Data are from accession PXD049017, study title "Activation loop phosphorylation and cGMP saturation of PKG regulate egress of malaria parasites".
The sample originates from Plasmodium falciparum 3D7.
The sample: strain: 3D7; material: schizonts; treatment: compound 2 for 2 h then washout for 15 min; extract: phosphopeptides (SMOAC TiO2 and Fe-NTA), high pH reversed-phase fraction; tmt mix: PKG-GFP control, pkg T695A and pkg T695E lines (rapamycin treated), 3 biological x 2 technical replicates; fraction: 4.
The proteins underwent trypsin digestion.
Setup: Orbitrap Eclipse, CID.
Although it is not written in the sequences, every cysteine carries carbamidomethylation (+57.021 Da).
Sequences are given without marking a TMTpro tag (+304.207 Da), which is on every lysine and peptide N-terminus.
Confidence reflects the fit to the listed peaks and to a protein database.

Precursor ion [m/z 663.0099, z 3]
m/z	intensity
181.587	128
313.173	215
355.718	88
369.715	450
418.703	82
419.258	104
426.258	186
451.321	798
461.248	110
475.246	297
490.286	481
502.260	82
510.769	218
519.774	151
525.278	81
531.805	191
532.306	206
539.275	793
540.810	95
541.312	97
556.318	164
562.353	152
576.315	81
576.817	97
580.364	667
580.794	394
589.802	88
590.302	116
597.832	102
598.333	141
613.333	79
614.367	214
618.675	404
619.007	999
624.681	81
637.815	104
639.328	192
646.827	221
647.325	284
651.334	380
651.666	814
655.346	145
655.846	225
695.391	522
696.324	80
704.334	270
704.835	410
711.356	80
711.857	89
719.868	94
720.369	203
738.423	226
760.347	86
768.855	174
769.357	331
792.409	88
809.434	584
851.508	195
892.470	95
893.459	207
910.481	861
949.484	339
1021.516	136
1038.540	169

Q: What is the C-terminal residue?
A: K = lysine.

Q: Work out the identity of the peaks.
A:
| m/z | ion |
|---|---|
| 451.321 | y1 +K |
| 580.364 | y2 +E |
| 695.391 | y3 +D |
| 809.434 | y4 +N |
| 910.481 | y5 +T |
| 1038.540 | y6 +Q |
| 519.774 | y6^2 |
| 576.315 | y7^2 +L |
| 419.258 | b1 +N |
| 556.318 | b2 +H |
| 418.703 | b4^2 +S(+79.97)L |
| 949.484 | b5 +L |
| 475.246 | b5^2 |
| 539.275 | b6^2 +Q |
| 589.802 | b7^2 +T |
| 646.827 | b8^2 +N |
| 704.334 | b9^2 +D |
| 768.855 | b10^2 +E |
| 562.353 | y2-H2O |
| 792.409 | y4-NH3 |
| 892.470 | y5-H2O |
| 893.459 | y5-NH3 |
| 1021.516 | y6-NH3 |
| 510.769 | y6-H2O^2 |
| 313.173 | b3-H3PO4^2 |
| 738.423 | b4-H3PO4 |
| 369.715 | b4-H3PO4^2 |
| 851.508 | b5-H3PO4 |
| 426.258 | b5-H3PO4^2 |
| 490.286 | b6-H3PO4^2 |
| 540.810 | b7-H3PO4^2 |
| 580.794 | b7-H2O^2 |
| 597.832 | b8-H3PO4^2 |
| 637.815 | b8-H2O^2 |
| 655.346 | b9-H3PO4^2 |
| 719.868 | b10-H3PO4^2 |
| 760.347 | b10-NH3^2 |
| 541.312 | b7-H3PO4^2 iso1 |
| 576.817 | y7^2 iso1 |
| 590.302 | b7^2 iso1 |
| 598.333 | b8-H3PO4^2 iso1 |
| 647.325 | b8^2 iso1 |
| 655.846 | b9-H3PO4^2 iso1 |
| 704.835 | b9^2 iso1 |

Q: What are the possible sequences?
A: NHS(+79.97)LLQTNDEK
Confidence: 99%
Lower-ranked matches: none in contention

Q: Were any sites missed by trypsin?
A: No missed sites.

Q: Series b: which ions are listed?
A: b1, b2, b4, b5, b6, b7, b8, b9 and b10.

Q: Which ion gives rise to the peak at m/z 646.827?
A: The peak at m/z 646.827 comes from b8^2, that is, the first 8 residues (NHSLLQTN), charge 2+.

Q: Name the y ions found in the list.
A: y1, y2, y3, y4, y5, y6 and y7.